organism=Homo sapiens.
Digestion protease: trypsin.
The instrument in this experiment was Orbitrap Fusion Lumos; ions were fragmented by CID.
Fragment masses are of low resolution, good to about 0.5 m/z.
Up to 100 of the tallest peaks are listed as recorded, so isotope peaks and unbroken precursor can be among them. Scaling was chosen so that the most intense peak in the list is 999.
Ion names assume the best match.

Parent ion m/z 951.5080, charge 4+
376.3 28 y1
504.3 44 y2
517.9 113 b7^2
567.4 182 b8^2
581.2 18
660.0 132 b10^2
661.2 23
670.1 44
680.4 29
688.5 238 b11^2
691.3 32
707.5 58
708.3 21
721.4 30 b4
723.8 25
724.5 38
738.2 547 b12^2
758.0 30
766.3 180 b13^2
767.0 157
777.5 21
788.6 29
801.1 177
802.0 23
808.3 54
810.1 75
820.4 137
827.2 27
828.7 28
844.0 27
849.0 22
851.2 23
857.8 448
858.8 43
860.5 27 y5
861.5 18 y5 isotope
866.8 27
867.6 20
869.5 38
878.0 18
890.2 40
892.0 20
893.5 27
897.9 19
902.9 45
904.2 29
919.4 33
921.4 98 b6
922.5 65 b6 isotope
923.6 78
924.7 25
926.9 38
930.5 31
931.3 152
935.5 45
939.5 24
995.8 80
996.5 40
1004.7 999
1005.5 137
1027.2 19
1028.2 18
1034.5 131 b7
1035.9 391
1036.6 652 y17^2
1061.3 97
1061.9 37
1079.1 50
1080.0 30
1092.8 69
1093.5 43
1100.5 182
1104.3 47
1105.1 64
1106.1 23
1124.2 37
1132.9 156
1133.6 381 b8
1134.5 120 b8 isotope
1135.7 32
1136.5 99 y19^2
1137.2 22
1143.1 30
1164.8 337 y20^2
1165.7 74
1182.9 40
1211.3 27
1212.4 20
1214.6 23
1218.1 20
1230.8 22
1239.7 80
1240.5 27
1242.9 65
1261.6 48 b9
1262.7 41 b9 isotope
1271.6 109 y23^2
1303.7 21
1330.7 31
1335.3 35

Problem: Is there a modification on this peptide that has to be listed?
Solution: Yes, the peptide carries a TMT 6/10/11-plex tag on the N-terminus, oxidation on M22 and a TMT 6/10/11-plex tag on K32.

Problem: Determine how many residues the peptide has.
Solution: The peptide is 32 residues long.

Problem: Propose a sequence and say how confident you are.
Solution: (+229.16)-DYVNSLLVQGGVGSLPGTSNSM(+15.99)PPLDVENIQK(+229.16) (0.99)